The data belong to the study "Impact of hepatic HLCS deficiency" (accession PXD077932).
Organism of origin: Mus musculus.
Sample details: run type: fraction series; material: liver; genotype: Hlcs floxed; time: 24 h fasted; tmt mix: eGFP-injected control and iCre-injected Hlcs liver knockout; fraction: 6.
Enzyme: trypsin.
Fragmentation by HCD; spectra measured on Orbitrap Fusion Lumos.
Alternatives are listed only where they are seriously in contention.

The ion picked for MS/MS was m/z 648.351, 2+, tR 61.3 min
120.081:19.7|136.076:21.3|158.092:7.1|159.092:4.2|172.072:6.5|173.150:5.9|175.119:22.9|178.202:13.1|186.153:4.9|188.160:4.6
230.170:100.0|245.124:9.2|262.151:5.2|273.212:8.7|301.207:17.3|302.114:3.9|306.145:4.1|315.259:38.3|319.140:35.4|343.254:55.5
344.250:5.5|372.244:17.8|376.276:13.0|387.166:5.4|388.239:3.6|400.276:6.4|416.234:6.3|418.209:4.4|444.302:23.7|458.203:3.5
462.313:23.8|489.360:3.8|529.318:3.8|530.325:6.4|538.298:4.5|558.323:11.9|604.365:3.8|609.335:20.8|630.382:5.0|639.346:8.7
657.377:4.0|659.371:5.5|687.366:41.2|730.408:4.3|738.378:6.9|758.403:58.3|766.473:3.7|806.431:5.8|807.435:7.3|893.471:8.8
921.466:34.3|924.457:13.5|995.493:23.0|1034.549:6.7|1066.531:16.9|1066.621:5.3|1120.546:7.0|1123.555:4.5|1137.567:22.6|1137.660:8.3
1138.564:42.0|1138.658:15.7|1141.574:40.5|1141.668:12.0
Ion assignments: 175.119 -> y(1) +R, 262.151 -> y(2) +S, 538.298 -> y(4) +YL, 609.335 -> y(5) +A, 738.378 -> y(6) +E, 924.457 -> y(7) +W, 995.493 -> y(8) +A, 301.207 -> b(1) +(tmt)-A, 372.244 -> b(2) +A, 558.323 -> b(3) +W, 687.366 -> b(4) +E, 758.403 -> b(5) +A, 921.466 -> b(6) +Y, 1034.549 -> b(7) +L, 158.092 -> y(1)-NH3, 245.124 -> y(2)-NH3, 273.212 -> a(1), 344.250 -> a(2), 530.325 -> a(3), 659.371 -> a(4), 730.408 -> a(5), 893.471 -> a(6), 639.346 -> prec-H2O^2, 387.166 -> int AWE, 458.203 -> int AWEA, 136.076 -> imm. Y, 159.092 -> imm. W, 230.170 -> intact tag
ID: (tmt)-AAWEAYLSR - 99%
Mods: a TMT 6/10/11-plex tag on the N-terminus
Chemical formula: C57[13C]4H91N14[15N]O16
Intensity explained: 50%
Protein: Uridine 5'-monophosphate synthase (Umps, P13439)
Taxon: Mus musculus
Precursor neutral mass: 1294.687 Da